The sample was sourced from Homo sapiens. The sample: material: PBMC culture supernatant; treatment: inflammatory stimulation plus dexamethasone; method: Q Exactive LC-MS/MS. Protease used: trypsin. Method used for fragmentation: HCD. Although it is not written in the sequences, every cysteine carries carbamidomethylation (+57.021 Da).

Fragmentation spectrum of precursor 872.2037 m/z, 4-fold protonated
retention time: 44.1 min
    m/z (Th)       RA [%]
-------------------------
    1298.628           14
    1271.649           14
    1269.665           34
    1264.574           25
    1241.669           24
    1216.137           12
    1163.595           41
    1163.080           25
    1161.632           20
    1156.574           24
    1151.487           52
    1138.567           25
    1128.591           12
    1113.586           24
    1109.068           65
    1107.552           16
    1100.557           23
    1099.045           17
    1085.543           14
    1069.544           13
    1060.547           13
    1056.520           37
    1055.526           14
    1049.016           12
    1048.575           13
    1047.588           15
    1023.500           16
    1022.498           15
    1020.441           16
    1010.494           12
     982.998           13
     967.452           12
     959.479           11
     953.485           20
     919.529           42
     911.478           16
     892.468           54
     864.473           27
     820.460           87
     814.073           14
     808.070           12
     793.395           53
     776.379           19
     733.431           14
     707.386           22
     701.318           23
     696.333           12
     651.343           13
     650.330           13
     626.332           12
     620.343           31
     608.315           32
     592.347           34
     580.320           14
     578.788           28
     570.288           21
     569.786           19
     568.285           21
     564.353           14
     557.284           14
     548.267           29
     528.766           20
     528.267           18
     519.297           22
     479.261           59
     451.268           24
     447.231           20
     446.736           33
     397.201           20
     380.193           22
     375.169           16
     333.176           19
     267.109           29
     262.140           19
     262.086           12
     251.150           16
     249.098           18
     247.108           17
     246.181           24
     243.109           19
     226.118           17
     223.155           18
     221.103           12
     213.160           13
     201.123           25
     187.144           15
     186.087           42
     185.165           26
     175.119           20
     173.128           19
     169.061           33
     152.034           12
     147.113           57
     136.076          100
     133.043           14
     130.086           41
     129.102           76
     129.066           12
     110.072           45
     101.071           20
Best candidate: GQPREPQVYTLPPSREEMTKNQVSLTCLVK
Probability: 0.99
Chemical formula: C150H249N43O48S2
Precursor error: +1.4 ppm
Order not fixed by the main ion series: G1-Q2, P3-E5, P13-E17, M18-T19, C27-L28
Annotation: y1 = 147.113 | y2 = 246.181 | y4 = 519.297 | y5 = 620.343 | y6 = 733.431 | y7 = 820.460 | y8 = 919.529 | y9 = 1047.588 | y10 = 1161.632 | y18^2 = 1060.547 | y19^2 = 1109.068 | y21^2 = 1216.137 | b2 = 186.087 | b5 = 568.285 | b6^2 = 333.176 | b7 = 793.395 | b7^2 = 397.201 | b8 = 892.468 | b8^2 = 446.736 | b9 = 1055.526 | b9^2 = 528.267 | b10 = 1156.574 | b10^2 = 578.788 | b11 = 1269.665 | b17^2 = 982.998 | b19^2 = 1099.045 | b20^2 = 1163.080 | y1-H2O = 129.102 | y1-NH3 = 130.086 | y8-H2O^2 = 451.268 | y19-NH3^2 = 1100.557 | b2-NH3 = 169.061 | b10-H2O = 1138.567 | b10-H2O^2 = 569.786 | b11-H2O^2 = 626.332 | a8 = 864.473 | a11 = 1241.669 | int SL-CO = 173.128 | int LV-CO = 185.165 | int SL = 201.123 | int LV = 213.160 | int QP = 226.118 | int NQ = 243.109 | int TC = 262.086 | int LTC = 375.169 | int PREPQ = 608.315 | int PPSREE = 696.333 | int PREPQV = 707.386 | Imm-Q = 101.071 | Imm-C(cam) = 133.043 | Imm-Y = 136.076 | b9^2 isotope = 528.766 | b10-H2O^2 isotope = 570.288